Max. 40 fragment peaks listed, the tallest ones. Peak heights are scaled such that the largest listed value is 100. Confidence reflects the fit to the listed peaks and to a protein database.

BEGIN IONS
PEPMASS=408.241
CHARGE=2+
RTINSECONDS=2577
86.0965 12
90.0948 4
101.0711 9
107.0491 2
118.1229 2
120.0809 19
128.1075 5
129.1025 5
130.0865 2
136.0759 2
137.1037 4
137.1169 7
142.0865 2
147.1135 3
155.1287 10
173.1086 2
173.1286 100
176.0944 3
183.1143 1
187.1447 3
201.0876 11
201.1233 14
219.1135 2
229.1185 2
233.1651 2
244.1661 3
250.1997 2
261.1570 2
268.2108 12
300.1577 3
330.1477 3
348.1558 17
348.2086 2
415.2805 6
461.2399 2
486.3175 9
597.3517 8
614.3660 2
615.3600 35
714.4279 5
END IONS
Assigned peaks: y1 +K[Label:13C(6)15N(2)] 155.13, y2 +L 268.21, y3 +F 415.28, y4 +A 486.32, y5 +E 615.36, y6 +V 714.43, b2 +TV 201.12, y1-18 137.12, y2-18 250.20, y5-18 597.35, b2-18 183.11, a2 173.13, internal EA 201.09, internal AF 219.11, internal VE 229.12, internal VEA 300.16, internal EAF-18 330.15, internal EAF 348.16, internal EAFL 461.24, immonium L/I 86.10, immonium F 120.08
First choice: TVEAFLK[Label:13C(6)15N(2)] (prob. 0.99)
Molecular formula: C32[13C]6H62N6[15N]2O11; Explained intensity: 84%; Cleavages seen: 6 of 6; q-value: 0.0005

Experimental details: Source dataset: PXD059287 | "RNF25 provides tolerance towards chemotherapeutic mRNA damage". Material from Homo sapiens was analysed. Conditions of this sample: strain: HAP1; material: cells; dose: 5 µM; time: 4 hours; extract: diGly (ubiquitin remnant) peptide enrichment. Protein cleavage by trypsin. MS/MS on Q Exactive Plus, fragmentation by HCD.